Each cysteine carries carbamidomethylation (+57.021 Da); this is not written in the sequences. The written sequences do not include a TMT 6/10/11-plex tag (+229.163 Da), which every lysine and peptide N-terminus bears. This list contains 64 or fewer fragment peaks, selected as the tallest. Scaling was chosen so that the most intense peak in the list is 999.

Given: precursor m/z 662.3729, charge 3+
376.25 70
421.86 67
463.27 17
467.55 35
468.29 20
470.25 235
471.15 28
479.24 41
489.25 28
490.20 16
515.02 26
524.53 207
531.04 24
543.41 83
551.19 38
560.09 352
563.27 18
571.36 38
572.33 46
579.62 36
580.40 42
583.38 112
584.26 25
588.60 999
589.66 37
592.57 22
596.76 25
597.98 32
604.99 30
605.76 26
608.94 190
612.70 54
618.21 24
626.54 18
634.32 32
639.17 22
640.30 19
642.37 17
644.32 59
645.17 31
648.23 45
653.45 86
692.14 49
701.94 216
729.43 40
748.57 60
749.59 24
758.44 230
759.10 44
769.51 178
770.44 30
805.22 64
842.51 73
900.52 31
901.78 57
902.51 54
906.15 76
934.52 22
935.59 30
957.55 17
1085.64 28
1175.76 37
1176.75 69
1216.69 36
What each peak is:
  376.25 y1+
  470.25 b8-H2O++
  479.24 b8++
  515.02 y7++
  543.41 b9++ or y8++
  957.55 b8+
Possible sequences:
1) SDGPEGQGQGQLLIK (90%)
Mods: only the fixed ones; Formula: C80[13C]8H147N21[15N]2O28; Calculated mass: 1984.0995 Da; Precursor mass error: -1.3 ppm; Cleavages seen: 2 of 14; Source protein: Nucleoporin NUP188 (Nup188, F1LRC6); Residues: 798-812

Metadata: The sample material stems from Rattus norvegicus. Sample details: strain: Han Wistar (RjHan:WI); time: 12 weeks on diet; diet: CDAA and CSAA animals mixed in one TMT plex. Digestion was done with trypsin. Data were collected with CID fragmentation on Orbitrap Fusion Lumos. MS2 resolution: low (0.5 m/z tolerance).